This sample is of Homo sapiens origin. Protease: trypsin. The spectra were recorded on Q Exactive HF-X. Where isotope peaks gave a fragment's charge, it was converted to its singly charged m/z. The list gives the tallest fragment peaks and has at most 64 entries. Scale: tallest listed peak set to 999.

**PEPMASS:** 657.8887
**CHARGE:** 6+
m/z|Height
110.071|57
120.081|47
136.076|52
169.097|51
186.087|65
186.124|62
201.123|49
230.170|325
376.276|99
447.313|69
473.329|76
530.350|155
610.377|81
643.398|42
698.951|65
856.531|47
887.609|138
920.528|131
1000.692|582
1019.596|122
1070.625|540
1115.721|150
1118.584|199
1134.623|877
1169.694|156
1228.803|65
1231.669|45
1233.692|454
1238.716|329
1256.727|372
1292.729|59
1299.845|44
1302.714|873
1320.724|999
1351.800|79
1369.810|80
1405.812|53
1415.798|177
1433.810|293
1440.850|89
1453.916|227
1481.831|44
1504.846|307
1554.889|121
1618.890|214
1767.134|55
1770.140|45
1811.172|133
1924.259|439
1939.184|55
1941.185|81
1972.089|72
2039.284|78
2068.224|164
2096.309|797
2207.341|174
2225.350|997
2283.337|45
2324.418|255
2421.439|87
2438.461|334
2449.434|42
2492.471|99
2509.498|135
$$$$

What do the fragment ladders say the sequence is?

In neutral form, the 6+ precursor at m/z 657.8887 has a mass of 3941.289 Da.

y series, read from the C-terminus, beginning at water plus a proton (19.018):
y1 376.276: +357.258 = K(+229.16)
y2 473.329: +97.053 = P
y3 530.350: +57.021 = G
y4 887.609: +357.259 = K(+229.16)
y5 1000.692: +113.083 = L/I
y6 1115.721: +115.029 = D
y7 1228.803: +113.082 = L/I
y8 1299.845: +71.042 = A
y10 1453.916: +154.071 = a gap (could be G + P, in either order)
y11 1811.172: +357.256 = K(+229.16)
y12 1924.259: +113.087 = L/I
y13 2039.284: +115.025 = D
y14 2096.309: +57.025 = G
y15 2225.350: +129.041 = E
y16 2324.418: +99.068 = V
y17 2438.461: +114.043 = N
y18 2509.498: +71.037 = A
Beyond the last y ion, up to the whole peptide (MH+): 1432.80 = a gap, left open

b series (read from the N-terminus; start 1.007, a proton):
b(n) 920.528: +919.521 = a gap, left open
b(n) 1019.596: +99.068 = V
b(n) 1134.623: +115.027 = D
b(n) 1233.692: +99.069 = V
b(n) 1320.724: +87.032 = S
b(n) 1433.810: +113.086 = L/I
b(n) 1504.846: +71.036 = A
b(n) 1618.890: +114.044 = N

What the steps support is (919.521 Da)VDVSLANVEGDLK(tmt)(154.071 Da)ALDLK(tmt)GPK(tmt); they leave the rest open. Read L as L or I.

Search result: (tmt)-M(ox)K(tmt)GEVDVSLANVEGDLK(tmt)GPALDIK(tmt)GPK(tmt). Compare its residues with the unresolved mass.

919.521: (tmt)-M(ox)K(tmt)GE, 919.520 by calculation
154.071: GP, 154.074 by calculation
Calculated mass 3941.289 Da; observed 3941.289 Da.

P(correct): 99%
Ions assigned:
int. PA 169.097
int. AN 186.087
int. SL 201.123
whole tag 230.170
y1 376.276
y2 473.329
y3 530.350
int. K(tmt)GEV 643.398
y9 2+ 698.951
b4-CH4SO 856.531
y4 887.609
b4 920.528
y5 1000.692
b5 1019.596
b6-CH4SO 1070.625
y6 1115.721
b6 1134.623
b7-CH4SO 1169.694
y7 1228.803
b7 1233.692
b8-CH4SO 1256.727
a8 1292.729
y8 1299.845
b8-H2O 1302.714
b8 1320.724
b9-CH4SO 1369.810
a9 1405.812
b9-H2O 1415.798
b9 1433.810
b10-CH4SO 1440.850
y10 1453.916
b10 1504.846
b11-CH4SO 1554.889
b11 1618.890
y11 1811.172
y12 1924.259
y13 2039.284
y14 2096.309
y15-H2O 2207.341
y15 2225.350
y16 2324.418
y17-NH3 2421.439
y17 2438.461
y18-NH3 2492.471
y18 2509.498